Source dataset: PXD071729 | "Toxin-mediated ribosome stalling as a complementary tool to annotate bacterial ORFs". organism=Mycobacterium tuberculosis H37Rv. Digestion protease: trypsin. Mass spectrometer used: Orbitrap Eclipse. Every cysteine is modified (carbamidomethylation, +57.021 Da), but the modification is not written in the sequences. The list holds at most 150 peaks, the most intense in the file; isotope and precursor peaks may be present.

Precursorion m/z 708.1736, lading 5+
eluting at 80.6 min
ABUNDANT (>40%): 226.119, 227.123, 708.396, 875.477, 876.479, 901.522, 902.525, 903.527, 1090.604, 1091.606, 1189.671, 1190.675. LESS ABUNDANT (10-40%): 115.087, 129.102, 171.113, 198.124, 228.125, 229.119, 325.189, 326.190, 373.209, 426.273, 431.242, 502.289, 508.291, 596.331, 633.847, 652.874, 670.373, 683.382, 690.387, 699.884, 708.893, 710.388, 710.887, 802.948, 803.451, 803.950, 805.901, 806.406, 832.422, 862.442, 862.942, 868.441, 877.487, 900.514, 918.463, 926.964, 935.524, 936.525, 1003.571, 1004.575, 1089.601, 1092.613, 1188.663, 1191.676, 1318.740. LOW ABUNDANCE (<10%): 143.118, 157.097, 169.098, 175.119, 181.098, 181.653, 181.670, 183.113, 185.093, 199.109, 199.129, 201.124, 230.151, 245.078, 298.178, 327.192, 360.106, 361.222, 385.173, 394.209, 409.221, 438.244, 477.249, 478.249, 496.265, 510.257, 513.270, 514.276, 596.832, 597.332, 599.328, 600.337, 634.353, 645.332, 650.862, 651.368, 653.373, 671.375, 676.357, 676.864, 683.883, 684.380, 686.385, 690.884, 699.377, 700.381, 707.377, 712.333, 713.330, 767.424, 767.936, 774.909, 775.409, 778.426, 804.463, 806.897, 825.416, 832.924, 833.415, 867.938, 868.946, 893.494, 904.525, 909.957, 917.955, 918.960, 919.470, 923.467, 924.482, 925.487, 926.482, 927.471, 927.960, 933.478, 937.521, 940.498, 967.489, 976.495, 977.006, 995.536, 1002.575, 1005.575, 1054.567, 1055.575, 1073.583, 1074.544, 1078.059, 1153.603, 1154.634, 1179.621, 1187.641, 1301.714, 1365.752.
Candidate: SPLKPSPLDPPHVPAAPTADEDLSTKPAAQVAYR (confidence 98%)
Elemental formula: C158H250N42O50
Mass error: +0.1 ppm
Bond coverage: 22 of 33
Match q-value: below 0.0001
From protein: Possible hydrolase (atsF, Q6MX15)
Position in protein: 234-267
Taxon: Mycobacterium tuberculosis
Fragment assignments:
a2 157.097
y1 175.119
b2 185.093
b3 298.178
int(DED) 360.106
int(PTAD) 385.173
y3 409.221
b4 426.273
int(PPHV) 431.242
y8(2+) 438.244
y9(2+) 502.289
y4 508.291
int(PSPLD) 510.257
y11(2+) 596.331
y11(2+)+i 596.832
y11(2+)+2i 597.332
b12(2+) 633.847
b12(2+)+i 634.353
y12(2+) 652.874
y12(2+)+i 653.373
b13(2+) 683.382
b13(2+)+i 683.883
b13(2+)+2i 684.380
b7-17 690.387
y13(2+) 710.388
y13(2+)+i 710.887
b15(2+) 767.424
y14(2+) 774.909
y14(2+)+i 775.409
y7 778.426
b16(2+) 802.948
b16(2+)+i 803.451
b16(2+)+2i 803.950
y15(2+) 832.422
y15(2+)+i 832.924
y16(2+) 867.938
y16(2+)+i 868.441
y16(2+)+2i 868.946
y8 875.477
y8+i 876.479
y8+2i 877.487
b18-17(2+) 893.494
y17-17(2+) 909.957
y17(2+) 918.463
y17(2+)+i 918.960
y17(2+)+2i 919.470
b9 935.524
b9+i 936.525
b9+2i 937.521
y28(3+) 976.495
y9 1003.571
y9+i 1004.575
y9+2i 1005.575
precursor(3+) 1179.621
b13 1365.752